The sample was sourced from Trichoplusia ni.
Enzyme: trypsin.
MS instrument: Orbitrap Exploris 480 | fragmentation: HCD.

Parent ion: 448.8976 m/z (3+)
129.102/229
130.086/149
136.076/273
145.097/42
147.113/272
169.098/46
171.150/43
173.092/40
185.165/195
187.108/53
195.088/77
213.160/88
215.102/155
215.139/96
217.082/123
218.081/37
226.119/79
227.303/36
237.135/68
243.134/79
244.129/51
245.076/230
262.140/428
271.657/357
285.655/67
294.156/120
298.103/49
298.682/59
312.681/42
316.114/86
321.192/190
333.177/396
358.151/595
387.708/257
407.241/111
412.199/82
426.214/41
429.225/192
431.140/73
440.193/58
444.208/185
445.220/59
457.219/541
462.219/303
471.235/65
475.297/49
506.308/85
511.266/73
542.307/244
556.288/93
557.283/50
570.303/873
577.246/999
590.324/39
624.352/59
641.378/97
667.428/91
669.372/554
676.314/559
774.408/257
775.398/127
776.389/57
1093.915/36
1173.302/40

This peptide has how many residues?
Peptide length = 12 residues.

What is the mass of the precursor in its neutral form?
Multiplying (m/z − 1.00728) by 3 gives a neutral mass of 1343.671 Da.

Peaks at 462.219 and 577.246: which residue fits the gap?
For a gap of 115.027, the match is aspartate (D), with residue mass 115.027.

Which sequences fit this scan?
YGHVLVVDEADK
Confidence: 99%
Other contenders: none

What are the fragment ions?
- 129.102: y1-H2O+
- 130.086: y1-NH3+
- 136.076: imm Y
- 147.113: y1+
- 185.165: VL-CO internal
- 187.108: VD-CO internal
- 195.088: GH internal
- 213.160: VL internal
- 215.102: VD internal
- 217.082: DE-CO internal
- 237.135: HV internal
- 244.129: y2-H2O+
- 245.076: DE internal
- 262.140: y2+
- 285.655: b5++
- 294.156: GHV internal
- 298.103: DEA-H2O internal
- 316.114: DEA internal
- 333.177: y3+
- 358.151: b3+
- 407.241: GHVL internal
- 429.225: a4+
- 431.140: DEAD internal
- 444.208: y4-H2O+
- 457.219: b4+
- 462.219: y4+
- 542.307: a5+
- 570.303: b5+
- 577.246: y5+
- 641.378: a6+
- 669.372: b6+
- 676.314: y6+

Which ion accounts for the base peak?
Assignment for m/z 577.246: y5+, i.e. the last 5 residues (DEADK), charge 1+.

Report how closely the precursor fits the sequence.
Referenced to the computed m/z of 448.8980, the error is -0.9 ppm.